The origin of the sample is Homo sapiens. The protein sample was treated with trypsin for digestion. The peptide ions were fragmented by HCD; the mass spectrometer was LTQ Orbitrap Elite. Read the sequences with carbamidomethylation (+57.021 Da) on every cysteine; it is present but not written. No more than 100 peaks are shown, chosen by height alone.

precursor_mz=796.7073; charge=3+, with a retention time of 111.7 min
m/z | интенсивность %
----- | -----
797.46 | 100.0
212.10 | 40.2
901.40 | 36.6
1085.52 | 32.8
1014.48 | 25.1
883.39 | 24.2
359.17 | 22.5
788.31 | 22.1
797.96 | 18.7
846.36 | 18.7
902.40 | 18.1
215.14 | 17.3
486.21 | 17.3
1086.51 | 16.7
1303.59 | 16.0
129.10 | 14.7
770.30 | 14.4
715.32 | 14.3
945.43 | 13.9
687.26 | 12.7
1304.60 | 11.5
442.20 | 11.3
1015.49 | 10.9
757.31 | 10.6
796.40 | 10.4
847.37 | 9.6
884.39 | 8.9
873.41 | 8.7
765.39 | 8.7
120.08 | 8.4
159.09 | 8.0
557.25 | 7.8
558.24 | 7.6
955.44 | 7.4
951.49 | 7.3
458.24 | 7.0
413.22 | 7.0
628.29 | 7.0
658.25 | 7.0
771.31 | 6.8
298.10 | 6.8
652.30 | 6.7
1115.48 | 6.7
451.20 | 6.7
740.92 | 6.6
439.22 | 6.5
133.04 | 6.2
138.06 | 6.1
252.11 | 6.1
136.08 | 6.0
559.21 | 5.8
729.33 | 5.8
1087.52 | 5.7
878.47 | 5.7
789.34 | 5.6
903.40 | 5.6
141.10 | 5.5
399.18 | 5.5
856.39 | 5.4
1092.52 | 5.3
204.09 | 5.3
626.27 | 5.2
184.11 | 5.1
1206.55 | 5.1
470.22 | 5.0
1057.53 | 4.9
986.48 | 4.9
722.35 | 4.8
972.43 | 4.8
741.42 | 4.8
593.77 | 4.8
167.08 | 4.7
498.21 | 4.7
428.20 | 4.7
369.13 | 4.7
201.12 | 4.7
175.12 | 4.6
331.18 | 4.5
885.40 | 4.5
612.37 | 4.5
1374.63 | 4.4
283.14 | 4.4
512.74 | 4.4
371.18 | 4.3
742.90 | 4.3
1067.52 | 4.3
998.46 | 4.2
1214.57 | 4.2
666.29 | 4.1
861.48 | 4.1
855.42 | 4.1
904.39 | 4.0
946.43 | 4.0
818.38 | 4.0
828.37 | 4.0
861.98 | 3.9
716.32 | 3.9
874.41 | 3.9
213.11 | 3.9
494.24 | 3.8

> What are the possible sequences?
GGHFCGATLIAPNFVMSAAHCVA
Conf.: 99%

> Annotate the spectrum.
120.08 [immonium F], 133.04 [immonium C(cam)], 184.11 [int. PN-28], 212.10 [int. PN], 213.11 [int. PN iso1], 215.14 [int. TL], 252.11 [b3], 283.14 [int. APN], 298.10 [int. HC], 359.17 [int. PNF], 369.13 [int. AHC], 371.18 [a4], 399.18 [b4], 442.20 [b9-18^2], 451.20 [b9^2], 458.24 [int. PNFV], 486.21 [y4], 557.25 [y5], 559.21 [b5], 628.29 [y6], 652.30 [y12^2], 687.26 [b7], 715.32 [y7], 722.35 [b14^2], 770.30 [b8-18], 788.31 [b8], 846.36 [y8], 847.37 [y8 iso1], 873.41 [a9], 874.41 [a9 iso1], 883.39 [b9-18], 884.39 [b9-18 iso1], 885.40 [b9-18 iso2], 901.40 [b9], 902.40 [b9 iso1], 903.40 [b9 iso2], 945.43 [y9], 946.43 [y9 iso1], 986.48 [a10], 1014.48 [b10], 1067.52 [b11-18], 1085.52 [b11], 1206.55 [y11], 1303.59 [y12], 1304.60 [y12 iso1], 1374.63 [y13]